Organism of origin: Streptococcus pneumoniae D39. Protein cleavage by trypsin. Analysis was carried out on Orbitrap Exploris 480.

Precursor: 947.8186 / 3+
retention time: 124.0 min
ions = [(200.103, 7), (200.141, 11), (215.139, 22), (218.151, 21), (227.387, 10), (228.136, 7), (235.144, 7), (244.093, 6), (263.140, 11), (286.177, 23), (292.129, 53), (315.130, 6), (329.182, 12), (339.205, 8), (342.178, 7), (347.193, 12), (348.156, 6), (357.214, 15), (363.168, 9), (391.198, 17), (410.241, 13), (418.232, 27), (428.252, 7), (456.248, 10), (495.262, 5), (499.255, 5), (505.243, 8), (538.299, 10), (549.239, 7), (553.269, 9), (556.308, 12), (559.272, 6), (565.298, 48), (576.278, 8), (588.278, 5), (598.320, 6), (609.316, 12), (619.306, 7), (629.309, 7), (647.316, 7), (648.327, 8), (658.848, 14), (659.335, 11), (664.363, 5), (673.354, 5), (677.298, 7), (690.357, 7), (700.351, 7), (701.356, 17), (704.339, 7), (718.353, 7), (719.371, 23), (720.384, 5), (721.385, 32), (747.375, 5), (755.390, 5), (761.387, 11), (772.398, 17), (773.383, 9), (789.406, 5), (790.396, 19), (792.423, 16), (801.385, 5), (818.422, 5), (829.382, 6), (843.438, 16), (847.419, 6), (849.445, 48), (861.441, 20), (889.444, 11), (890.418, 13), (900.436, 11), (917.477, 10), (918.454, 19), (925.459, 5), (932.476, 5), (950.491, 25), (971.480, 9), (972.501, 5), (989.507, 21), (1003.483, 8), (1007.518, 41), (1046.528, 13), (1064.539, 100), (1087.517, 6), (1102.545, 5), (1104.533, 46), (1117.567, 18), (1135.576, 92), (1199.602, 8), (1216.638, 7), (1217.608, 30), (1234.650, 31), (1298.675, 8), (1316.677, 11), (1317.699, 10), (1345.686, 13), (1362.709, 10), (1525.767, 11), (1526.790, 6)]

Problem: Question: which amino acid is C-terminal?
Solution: K, lysine.

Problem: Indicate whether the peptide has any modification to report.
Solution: No, none to report.

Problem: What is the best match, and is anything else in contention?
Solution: TIAAAQYAAGADIVYQVAGGTGAGVFAEAK [very strong]

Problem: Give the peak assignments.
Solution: 1064.54 -> y12, 1135.58 -> y13, 292.13 -> int. QY, 849.45 -> y9, 565.30 -> y5, 1104.53 -> b12, 1007.52 -> y11, 721.39 -> y7, 1234.65 -> y14, 1217.61 -> b13, 418.23 -> y4, 950.49 -> y10, 719.37 -> b7, 286.18 -> b3, 215.14 -> b2, 989.51 -> b11, 218.15 -> y2, 861.44 -> b9, 790.40 -> b8, 918.45 -> b10, 1117.57 -> y13-H2O, 772.40 -> b8-H2O, 391.20 -> int. VYQ, 701.36 -> b7-H2O, 792.42 -> y8, 843.44 -> b9-H2O, 357.21 -> b4, 1046.53 -> y12-H2O, 1345.69 -> y15-NH3, 410.24 -> b5-H2O, 609.32 -> y14-NH3 2+, 347.19 -> y3, 556.31 -> b6, 329.18 -> y3-H2O, 1525.77 -> y16, 200.14 -> y2-H2O, 263.14 -> int. VY, 1316.68 -> b14, 1362.71 -> y15, 538.30 -> b6-H2O, 971.48 -> b11-H2O, 363.17 -> int. AQY, 773.38 -> b8-NH3, 1298.68 -> b14-H2O, 1199.60 -> b13-H2O, 339.21 -> b4-H2O, 342.18 -> int. AAAQ, 200.10 -> int. AQ, 235.14 -> int. VY-CO, 1216.64 -> y14-H2O, 228.14 -> int. QV, 428.25 -> b5, 315.13 -> int. AGAD, 244.09 -> int. GAD, 1087.52 -> b12-NH3, 348.16 -> int. FAE, 664.36 -> y6, 673.35 -> y15-NH3 2+, 932.48 -> y10-H2O, 495.26 -> y11-H2O 2+

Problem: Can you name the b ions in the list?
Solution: b2, b3, b4, b5, b6, b7, b8, b9, b10, b11, b12, b13 and b14.